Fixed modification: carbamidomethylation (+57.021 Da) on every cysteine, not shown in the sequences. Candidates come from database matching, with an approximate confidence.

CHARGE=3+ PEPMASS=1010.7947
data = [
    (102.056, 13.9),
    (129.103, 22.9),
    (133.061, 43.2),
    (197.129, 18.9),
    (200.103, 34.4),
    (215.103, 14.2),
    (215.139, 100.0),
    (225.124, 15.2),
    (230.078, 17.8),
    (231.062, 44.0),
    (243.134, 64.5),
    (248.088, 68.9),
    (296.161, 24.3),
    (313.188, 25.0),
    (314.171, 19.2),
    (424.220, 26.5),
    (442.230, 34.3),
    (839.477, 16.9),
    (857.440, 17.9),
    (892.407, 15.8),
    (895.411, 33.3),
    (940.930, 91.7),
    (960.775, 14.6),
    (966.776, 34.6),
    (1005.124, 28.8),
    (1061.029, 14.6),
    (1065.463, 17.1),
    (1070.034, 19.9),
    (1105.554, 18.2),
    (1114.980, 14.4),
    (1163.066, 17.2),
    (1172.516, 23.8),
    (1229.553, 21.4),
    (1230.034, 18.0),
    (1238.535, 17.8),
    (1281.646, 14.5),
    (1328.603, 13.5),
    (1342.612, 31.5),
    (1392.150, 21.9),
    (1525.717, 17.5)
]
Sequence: ELAQIAGRPTEDEDEKEKVADEDDVDN
Estimated confidence: almost certain, 99%
Also possible: none
Formula: C123H196N34O55
Calculated monoisotopic mass: 3029.3585 Da
Precursor mass error: +1.2 ppm
Backbone bonds with an ion: 13 of 26
Source protein: Protein phosphatase 1G (PPM1G, O15355)
Observed mass: 3029.362 Da
Annotated peaks: 215.139 -> a2, 248.088 -> y2, 243.134 -> b2, 231.062 -> y2-17, 133.061 -> y1, 200.103 -> int. AQ, 442.230 -> b4, 1342.612 -> b24(2+), 1005.124 -> precursor-17(3+), 424.220 -> b4-18, 313.188 -> int. LAQ, 296.161 -> b3-18, 1392.150 -> b25(2+), 1070.034 -> b19(2+), 314.171 -> b3, 1105.554 -> b20(2+), 1238.535 -> y22(2+), 230.078 -> y2-18, 1525.717 -> b14, 1163.066 -> b21(2+), 839.477 -> b8, 225.124 -> b2-18, 1061.029 -> b19-18(2+), 1281.646 -> b12, 215.103 -> int. DV, 102.056 -> a1

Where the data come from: The sample comes from Homo sapiens. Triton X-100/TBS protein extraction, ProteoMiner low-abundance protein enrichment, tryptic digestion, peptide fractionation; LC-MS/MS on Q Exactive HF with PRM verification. Sample details: material: bladder tissue; method: LC-MS/MS, Q Exactive HF. Fragmentation mode: HCD.